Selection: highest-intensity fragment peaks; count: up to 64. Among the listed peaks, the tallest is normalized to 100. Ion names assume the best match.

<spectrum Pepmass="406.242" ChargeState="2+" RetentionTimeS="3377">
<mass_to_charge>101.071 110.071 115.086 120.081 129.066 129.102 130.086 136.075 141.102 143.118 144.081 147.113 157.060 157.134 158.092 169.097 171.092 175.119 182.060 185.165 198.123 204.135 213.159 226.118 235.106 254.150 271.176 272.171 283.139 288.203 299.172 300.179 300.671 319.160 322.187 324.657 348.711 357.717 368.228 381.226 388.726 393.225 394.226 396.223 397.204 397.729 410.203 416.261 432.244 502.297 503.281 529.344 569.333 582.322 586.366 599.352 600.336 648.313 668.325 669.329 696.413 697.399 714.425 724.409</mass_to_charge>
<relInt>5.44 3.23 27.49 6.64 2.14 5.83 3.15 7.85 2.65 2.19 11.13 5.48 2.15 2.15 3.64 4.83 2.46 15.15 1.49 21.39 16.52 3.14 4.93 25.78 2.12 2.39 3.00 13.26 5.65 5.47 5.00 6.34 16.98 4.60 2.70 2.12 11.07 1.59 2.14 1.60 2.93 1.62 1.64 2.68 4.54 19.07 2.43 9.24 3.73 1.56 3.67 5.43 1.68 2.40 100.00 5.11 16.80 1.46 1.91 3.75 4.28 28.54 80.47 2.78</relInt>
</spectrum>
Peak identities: 175.119 y1 | 288.203 y2 | 416.261 y3 | 529.344 y4 | 283.139 b3 | 396.223 b4 | 271.176 y2-NH3 | 158.092 a2 | 368.228 a4 | 397.729 prec-NH3^2+ | 101.071 Q immonium
Sequence: NAPIQIR
Chance of being right: 0.75
Next best: something unlisted (prob. 0.25)

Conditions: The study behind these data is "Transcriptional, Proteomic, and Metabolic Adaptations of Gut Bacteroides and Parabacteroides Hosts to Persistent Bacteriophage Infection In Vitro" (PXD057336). The study asks how gut Bacteroides and Parabacteroides hosts adapt to persistent phage infection (crAss-like and other phages), allowing phage and host to coexist. Four phage-host pairs were serially co-cultured with phage, or without phage as controls, for 5 days in FAB medium, with 4 biological replicates each. Cell pellets and culture supernatants were collected at mid-log phase on day 5 for proteomics. Enzyme used for proteolysis: trypsin. Recorded with HCD fragmentation (instrument: Orbitrap Exploris 480).